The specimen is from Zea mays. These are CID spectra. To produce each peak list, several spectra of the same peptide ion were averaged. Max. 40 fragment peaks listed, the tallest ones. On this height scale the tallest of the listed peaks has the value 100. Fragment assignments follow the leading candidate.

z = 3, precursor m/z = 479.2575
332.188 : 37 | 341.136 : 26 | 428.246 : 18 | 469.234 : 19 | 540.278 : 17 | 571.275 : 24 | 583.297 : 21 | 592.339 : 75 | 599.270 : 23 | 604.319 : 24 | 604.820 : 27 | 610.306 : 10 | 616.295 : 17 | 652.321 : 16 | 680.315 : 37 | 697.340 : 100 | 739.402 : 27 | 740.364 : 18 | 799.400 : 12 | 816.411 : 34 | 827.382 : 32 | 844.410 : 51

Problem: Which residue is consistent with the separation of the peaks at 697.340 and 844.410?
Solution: Here the gap is 147.070, a match for phenylalanine (F) with its residue mass of 147.068.

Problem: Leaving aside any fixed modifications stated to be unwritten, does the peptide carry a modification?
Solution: The answer is no.

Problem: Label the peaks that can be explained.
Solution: 332.188 [y3] | 592.339 [y5] | 739.402 [y6] | 540.278 [y9++] | 604.319 [y10++] | 583.297 [b5] | 697.340 [b6] | 844.410 [b7] | 680.315 [b6-NH3] | 827.382 [b7-NH3] | 816.411 [a7] | 341.136 [int PEN] | 469.234 [int KPEN] | 604.820 [y10++ M+1]

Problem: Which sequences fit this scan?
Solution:
1. DLKPENFLFANK, probability 99%

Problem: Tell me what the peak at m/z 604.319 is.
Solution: The signal at m/z 604.319 corresponds to y10++, namely the last 10 residues (KPENFLFANK), charge 2+.

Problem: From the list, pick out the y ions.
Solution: y3, y5, y6, y9 and y10.